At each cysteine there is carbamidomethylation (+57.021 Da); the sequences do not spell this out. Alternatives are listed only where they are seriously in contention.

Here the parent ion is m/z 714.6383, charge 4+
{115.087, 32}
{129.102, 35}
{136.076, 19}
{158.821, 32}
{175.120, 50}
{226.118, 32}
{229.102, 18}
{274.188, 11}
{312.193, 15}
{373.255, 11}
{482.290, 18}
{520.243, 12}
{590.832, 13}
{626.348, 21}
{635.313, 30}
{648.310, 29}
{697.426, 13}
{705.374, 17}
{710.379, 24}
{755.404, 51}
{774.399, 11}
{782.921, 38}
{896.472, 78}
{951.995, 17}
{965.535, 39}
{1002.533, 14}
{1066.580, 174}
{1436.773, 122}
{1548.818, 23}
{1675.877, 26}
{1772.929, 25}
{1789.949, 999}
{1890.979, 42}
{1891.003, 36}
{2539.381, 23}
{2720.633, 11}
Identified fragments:
175.12	y1
274.19	y2
710.38	prec-NH3++++
774.40	y13-NH3++
782.92	y13++
1066.58	y9
1675.88	y14-NH3
1772.93	b16-NH3
1789.95	b16
First choice: SSPAHLVFPNIKNVREPPPICLDVR
Estimated confidence: 60%
Runners-up: none
Measured neutral mass: 2854.524 Da

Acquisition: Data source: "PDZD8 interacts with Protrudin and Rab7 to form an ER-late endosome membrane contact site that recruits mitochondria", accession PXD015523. Sample: Homo sapiens. Sample details: strain: HCT116; material: cells; treatment: DSP crosslinking; extract: immunoprecipitation, on-bead tryptic digest. The proteins were cleaved with trypsin. These spectra were measured on Q Exactive Plus. The peak lists were processed by MaxQuant, which moves fragments of known charge to their 1+ m/z.